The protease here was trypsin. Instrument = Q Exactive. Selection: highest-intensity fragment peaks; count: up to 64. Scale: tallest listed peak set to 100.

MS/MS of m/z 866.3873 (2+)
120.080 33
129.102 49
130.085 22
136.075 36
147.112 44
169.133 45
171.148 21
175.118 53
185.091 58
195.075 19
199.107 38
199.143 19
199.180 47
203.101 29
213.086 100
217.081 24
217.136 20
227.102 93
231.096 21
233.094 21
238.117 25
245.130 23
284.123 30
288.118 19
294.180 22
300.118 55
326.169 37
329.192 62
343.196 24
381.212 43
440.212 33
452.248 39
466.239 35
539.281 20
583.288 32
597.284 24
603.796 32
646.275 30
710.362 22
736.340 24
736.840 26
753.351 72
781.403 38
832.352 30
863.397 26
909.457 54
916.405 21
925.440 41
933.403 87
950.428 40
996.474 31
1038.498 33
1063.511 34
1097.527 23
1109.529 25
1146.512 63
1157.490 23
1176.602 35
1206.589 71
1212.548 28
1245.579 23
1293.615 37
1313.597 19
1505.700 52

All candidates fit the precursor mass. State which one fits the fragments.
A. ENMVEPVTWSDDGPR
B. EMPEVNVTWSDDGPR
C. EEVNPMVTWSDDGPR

EMPEVNVTWSDDGPR (B). Match counts for b and y ions: 5 for A, 8 for B and 5 for C.

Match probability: 0.99
Peak annotations:
- 175.12: y1
- 329.19: y3
- 646.28: y6
- 832.35: y7
- 933.40: y8
- 1146.51: y10
- 1245.58: y11
- 736.34: y13 2+
- 233.09: a2
- 736.84: y13 2+ isotope
Probably mixed in: ETADTDTADQVMASFK [z=2] - y1 147.11, b2 231.10, y2 294.18, y3 381.21, y4 452.25, y5 583.29, y8 925.44, y9 996.47, y10 1097.53, y11 1212.55, y12 1313.60